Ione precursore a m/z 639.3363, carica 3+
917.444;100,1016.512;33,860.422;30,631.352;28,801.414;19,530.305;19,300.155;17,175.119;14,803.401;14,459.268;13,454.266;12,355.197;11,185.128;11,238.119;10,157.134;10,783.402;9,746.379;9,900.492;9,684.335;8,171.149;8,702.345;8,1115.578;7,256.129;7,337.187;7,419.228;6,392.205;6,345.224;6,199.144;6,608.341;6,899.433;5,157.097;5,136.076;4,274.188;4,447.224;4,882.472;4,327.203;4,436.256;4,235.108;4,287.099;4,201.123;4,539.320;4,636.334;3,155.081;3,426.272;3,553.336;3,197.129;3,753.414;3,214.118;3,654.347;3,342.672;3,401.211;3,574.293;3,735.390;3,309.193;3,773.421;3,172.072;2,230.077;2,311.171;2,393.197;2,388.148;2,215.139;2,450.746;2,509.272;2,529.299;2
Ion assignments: 175.119: y1 +R; 274.188: y2 +V; 345.224: y3 +A; 459.268: y4 +N; 530.305: y5 +A; 631.352: y6 +T; 746.379: y7 +D; 803.401: y8 +G; 860.422: y9 +G; 917.444: y10 +G; 1016.512: y11 +V; 1115.578: y12 +V; 735.390: y16 2+; 185.128: b2 +LA; 300.155: b3 +D; 447.224: b4 +F; 702.345: b7 +PGT; 801.414: b8 +V; 393.197: y8-H2O 2+; 899.433: y10-H2O; 684.335: b7-H2O; 783.402: b8-H2O; 882.472: b9-H2O; 157.134: a2; 419.228: a4; 773.421: a8; 155.081: internal-PG; 157.097: internal-VG; 171.149: internal-VV-CO; 172.072: internal-GGG; 199.144: internal-VV; 201.123: internal-TV; 214.118: internal-VGG; 230.077: internal-GGD; 238.119: internal-PGT-H2O; 256.129: internal-PGT; 287.099: internal-GGGD; 355.197: internal-PGTV; 454.266: internal-PGTVV; 553.336: internal-PGTVVV
First choice: LADFPGTVVVGGGDTANAVR 99%
Modified residues: none; Monoisotopic mass: 1914.9799 Da; Precursor error: +3.7 ppm; Intensity explained: 84%; Protein: Phosphoglycerate kinase (pgk, B5Y8I0); Location: 337-356; Taxon: Coprothermobacter proteolyticus; Residues the ladder does not order: L1-A2, P5-T7

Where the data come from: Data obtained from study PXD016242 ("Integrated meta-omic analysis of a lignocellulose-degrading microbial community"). Sample conditions: organism: SEM1b microbial consortium (Ruminiclostridium thermocellum, Coprothermobacter proteolyticus, Methanothermobacter thermautotrophicus and others); material: cells from culture; medium: spruce cellulose medium; time: 38 h. The sample was digested using trypsin. Peptides were fragmented with HCD and the spectra were recorded on Q Exactive.